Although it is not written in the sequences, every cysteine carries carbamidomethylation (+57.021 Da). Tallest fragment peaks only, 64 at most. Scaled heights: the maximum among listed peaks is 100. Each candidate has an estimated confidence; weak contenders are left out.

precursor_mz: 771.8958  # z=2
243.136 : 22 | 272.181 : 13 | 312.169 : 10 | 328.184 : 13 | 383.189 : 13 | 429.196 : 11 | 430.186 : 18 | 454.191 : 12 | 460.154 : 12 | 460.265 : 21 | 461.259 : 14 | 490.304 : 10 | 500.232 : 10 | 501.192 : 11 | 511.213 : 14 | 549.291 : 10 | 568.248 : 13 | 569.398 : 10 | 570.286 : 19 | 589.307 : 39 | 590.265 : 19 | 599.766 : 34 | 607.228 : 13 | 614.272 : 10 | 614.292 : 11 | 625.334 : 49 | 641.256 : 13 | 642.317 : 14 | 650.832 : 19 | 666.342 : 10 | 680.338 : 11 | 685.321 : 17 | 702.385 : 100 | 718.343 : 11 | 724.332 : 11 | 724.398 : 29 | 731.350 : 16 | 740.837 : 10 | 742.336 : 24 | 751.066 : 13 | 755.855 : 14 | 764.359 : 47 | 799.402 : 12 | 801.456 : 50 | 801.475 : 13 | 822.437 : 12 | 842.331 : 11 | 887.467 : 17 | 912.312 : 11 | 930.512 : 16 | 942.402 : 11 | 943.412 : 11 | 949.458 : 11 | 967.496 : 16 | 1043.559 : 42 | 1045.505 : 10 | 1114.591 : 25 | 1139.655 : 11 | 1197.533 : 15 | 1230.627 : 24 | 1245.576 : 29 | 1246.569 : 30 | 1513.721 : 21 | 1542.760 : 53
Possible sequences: {"LEADANQVLEWVR": 0.99}
Mods: none | Formula: C68H107N19O22 | Precursor error: -4.4 ppm | Cleavages seen: 8 of 12 | Protein: Carbohydrate sulfotransferase (CHST14, A3KMX1) | Residues: 302-314 | Order not shown by the fragments: L1-E2, A3-D4, W11-R13
Peak labels: b2 = 243.14; b4 = 429.20; y3 = 460.27; b5 = 500.23; y9-17(2+) = 549.29; y4 = 589.31; b6 = 614.27; y11-17(2+) = 642.32; y11(2+) = 650.83; y5 = 702.39; b7-18 = 724.33; b7 = 742.34; y6 = 801.46; y8 = 1043.56; y9 = 1114.59

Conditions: Material from Bos taurus was analysed. Digested with trypsin. Spectrometer: timsTOF Pro.